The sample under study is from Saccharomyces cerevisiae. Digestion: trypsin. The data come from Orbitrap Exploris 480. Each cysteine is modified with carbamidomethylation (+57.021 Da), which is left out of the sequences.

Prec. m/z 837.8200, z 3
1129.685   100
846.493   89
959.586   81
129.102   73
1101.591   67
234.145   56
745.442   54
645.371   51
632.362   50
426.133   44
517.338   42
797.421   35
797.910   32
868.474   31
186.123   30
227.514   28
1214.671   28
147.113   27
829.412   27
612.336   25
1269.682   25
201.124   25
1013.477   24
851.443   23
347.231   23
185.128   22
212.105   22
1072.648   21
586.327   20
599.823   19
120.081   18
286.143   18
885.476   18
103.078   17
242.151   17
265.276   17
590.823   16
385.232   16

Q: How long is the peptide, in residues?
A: A total of 26 residues.

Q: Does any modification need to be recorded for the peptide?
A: No, none to report.

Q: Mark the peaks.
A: y1 +K (147.11), y2 +S (234.15), y3 +I (347.23), y5 +GI (517.34), y6 +D (632.36), y7 +L (745.44), y8 +T (846.49), y9 +L (959.59), y10 +L (1072.65), y11 +G (1129.69), b2 +GK (186.12), b9 (868.47), b13²⁺ (599.82), b14 +A (1269.68), y1-H2O (129.10), b13-H2O²⁺ (590.82), int LA (185.13), int TV (201.12), int PN (212.11), int GAL (242.15), int PNSTVL (612.34)

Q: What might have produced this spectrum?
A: GKPNSTVLATTAGALGLLTLDGIISK - 0.99